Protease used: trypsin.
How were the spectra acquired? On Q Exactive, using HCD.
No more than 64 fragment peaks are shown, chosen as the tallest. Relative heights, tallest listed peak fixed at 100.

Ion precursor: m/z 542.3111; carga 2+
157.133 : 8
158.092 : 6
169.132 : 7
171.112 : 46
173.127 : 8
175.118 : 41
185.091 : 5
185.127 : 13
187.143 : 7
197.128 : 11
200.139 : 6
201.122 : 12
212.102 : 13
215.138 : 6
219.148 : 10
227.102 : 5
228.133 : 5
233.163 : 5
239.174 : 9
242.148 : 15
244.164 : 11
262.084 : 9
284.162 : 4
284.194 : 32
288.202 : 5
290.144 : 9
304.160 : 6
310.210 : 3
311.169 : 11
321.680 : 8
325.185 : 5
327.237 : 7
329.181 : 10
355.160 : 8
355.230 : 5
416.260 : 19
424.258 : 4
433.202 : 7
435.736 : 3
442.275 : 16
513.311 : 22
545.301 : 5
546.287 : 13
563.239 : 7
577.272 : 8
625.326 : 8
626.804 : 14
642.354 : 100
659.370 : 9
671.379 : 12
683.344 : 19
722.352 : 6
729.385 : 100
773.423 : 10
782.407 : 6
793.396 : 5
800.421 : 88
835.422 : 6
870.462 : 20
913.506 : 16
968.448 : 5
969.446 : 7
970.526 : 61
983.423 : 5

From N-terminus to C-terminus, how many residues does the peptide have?
The peptide has 10 residues.

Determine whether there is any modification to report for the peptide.
Modifications to report: none.

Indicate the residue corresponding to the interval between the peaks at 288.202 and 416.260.
Spacing 128.058 -> glutamine (Q), residue mass 128.059.

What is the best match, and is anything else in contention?
IGLASPEQIR
Posterior probability: 0.99
Next best: none

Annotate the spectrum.
157.133: int(LA-CO)
158.092: y1-NH3
171.112: b2
175.118: y1
185.091: int(SP)
185.127: int(LA)
227.102: int(PE)
242.148: int(QI)
284.194: b3
288.202: y2
321.680: y5++
327.237: a4
329.181: int(GLAS)
355.160: int(PEQ)
355.230: b4
416.260: y3
424.258: b5-H2O
545.301: y4
625.326: y5-NH3
642.354: y5
729.385: y6
782.407: y7-H2O
800.421: y7
913.506: y8
970.526: y9

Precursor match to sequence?
Compared with the calculated m/z (542.3115), the error amounts to -0.7 ppm.

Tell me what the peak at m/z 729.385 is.
The ion observed at m/z 729.385 is y6. It represents the last 6 residues (SPEQIR), charge 1+.